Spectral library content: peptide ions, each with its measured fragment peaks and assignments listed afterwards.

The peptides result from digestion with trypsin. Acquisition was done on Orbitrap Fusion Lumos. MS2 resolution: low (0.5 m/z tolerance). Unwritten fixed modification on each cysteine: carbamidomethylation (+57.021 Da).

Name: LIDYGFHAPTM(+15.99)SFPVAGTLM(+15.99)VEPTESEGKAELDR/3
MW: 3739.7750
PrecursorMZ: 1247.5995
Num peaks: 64
169.19 20
175.13 48 y1
197.24 20
199.18 37 a2
227.10 12 b2
247.17 14
261.04 20
268.22 28
325.24 14
329.24 12
342.27 19 b3
344.27 13
376.21 16
390.27 12
403.29 31 y3
408.28 27
419.26 14
426.28 25
455.29 12
489.30 18
505.17 14 b4
521.34 22
532.31 18 y4
562.50 13
567.56 16
576.36 15
587.37 16
603.25 33 y5
666.44 96 y12++
667.31 16
683.05 17
685.50 12
686.40 15
722.06 26
730.68 18
731.62 15
734.72 21
740.22 15
783.54 13
788.44 42 y7
790.58 16
797.49 13 b14++
815.31 16
818.57 21
826.56 12
846.37 33 b7
847.35 14 b7 M+1
854.02 21 y15++
889.41 12 a8
905.20 12
910.53 28 y16++
914.28 34
917.43 100 y8 or b8
918.49 37
929.44 12
930.24 12
952.79 14
961.19 16 y17++ or b18++
1004.44 42 y9
1017.84 12 b19++
1123.11 17 y21++
1331.47 44 y12
1332.47 30 y12 M+1
1496.66 13 b13
Assignment confidence: 99%

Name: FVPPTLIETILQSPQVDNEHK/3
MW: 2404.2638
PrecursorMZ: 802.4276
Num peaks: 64
101.14 9
110.28 8 immonium H
120.15 55 immonium F
147.14 9 y1
198.13 8
199.11 9
216.14 15
219.20 82 a2
226.15 16
242.15 22
247.13 25 b2
266.17 9 y2-H2O
284.22 21 y2
296.29 8
312.20 8
329.22 10
367.77 9
409.25 21
424.41 18
433.37 12
440.25 8
474.63 9
475.26 8
483.91 97 y8++
489.93 20
522.36 30
527.36 52 y4
554.23 10
582.52 16
588.54 11
597.50 16
642.31 22 y5
651.41 30
683.38 9
708.72 8
714.68 15
720.57 23 b13++ or y19+++
734.43 24
741.39 33 y6
742.37 8 y6 M+1
752.46 54
753.41 12
838.36 8
847.55 26
848.56 11
852.43 8 y7-NH3
865.56 81
866.52 25
869.51 13 y7 or a8
948.39 8 y8-H2O
949.34 8
960.63 9
966.53 100 y8
967.51 30 y8 M+1
978.63 36
979.62 14
1053.53 43 y9
1054.49 16 y9 M+1
1071.48 10
1080.37 64 y19++
1106.69 12
1164.52 12 y10-NH3
1181.64 8 y10
1193.67 8
Assignment confidence: 99%